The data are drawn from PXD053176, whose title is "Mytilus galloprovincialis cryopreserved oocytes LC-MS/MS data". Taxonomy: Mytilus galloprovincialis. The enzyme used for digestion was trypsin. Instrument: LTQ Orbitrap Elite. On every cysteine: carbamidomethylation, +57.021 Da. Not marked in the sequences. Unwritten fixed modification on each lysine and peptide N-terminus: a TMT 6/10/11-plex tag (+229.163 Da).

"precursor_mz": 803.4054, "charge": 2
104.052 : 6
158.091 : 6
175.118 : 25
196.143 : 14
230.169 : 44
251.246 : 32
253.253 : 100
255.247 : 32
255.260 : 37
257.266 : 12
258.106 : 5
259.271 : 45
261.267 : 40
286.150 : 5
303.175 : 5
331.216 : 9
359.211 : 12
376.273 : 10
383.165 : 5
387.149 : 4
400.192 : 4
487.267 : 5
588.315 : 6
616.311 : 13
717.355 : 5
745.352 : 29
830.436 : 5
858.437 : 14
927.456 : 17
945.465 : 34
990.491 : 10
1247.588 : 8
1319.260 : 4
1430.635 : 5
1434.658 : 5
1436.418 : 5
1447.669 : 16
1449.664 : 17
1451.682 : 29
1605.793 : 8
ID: EQEELSIMNQR
Confidence: 99%
Also possible: none close
Calculated monoisotopic mass: 1604.8031 Da | Precursor error: -4.3 ppm | Matched intensity: 40% | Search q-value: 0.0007 | Protein match: Intraflagellar transport protein 22 homolog (MGAL_10B054793, A0A8B6GVU7) | Position in protein: 176-186 | Protein's organism: Mytilus galloprovincialis | Residues whose order the peaks leave open: I7-N9
Matched peaks:
104.052 : 6 (M immonium)
158.091 : 6 (y1-NH3)
175.118 : 25 (y1)
196.143 : 14 (?)
230.169 : 44 (cleaved tag)
251.246 : 32 (?)
253.253 : 100 (?)
255.247 : 32 (?)
255.260 : 37 (?)
257.266 : 12 (?)
258.106 : 5 (?)
259.271 : 45 (?)
261.267 : 40 (?)
286.150 : 5 (y2-NH3)
303.175 : 5 (y2)
331.216 : 9 (a1)
359.211 : 12 (b1)
376.273 : 10 (?)
383.165 : 5 (?)
387.149 : 4 (internal QEE)
400.192 : 4 (y3-NH3)
487.267 : 5 (b2)
588.315 : 6 (a3)
616.311 : 13 (b3)
717.355 : 5 (a4)
745.352 : 29 (b4)
830.436 : 5 (a5)
858.437 : 14 (b5)
927.456 : 17 (b6-H2O)
945.465 : 34 (b6)
990.491 : 10 (y8)
1247.588 : 8 (y10)
1319.260 : 4 (?)
1430.635 : 5 (?)
1434.658 : 5 (?)
1436.418 : 5 (?)
1447.669 : 16 (?)
1449.664 : 17 (?)
1451.682 : 29 (?)
1605.793 : 8 (precursor)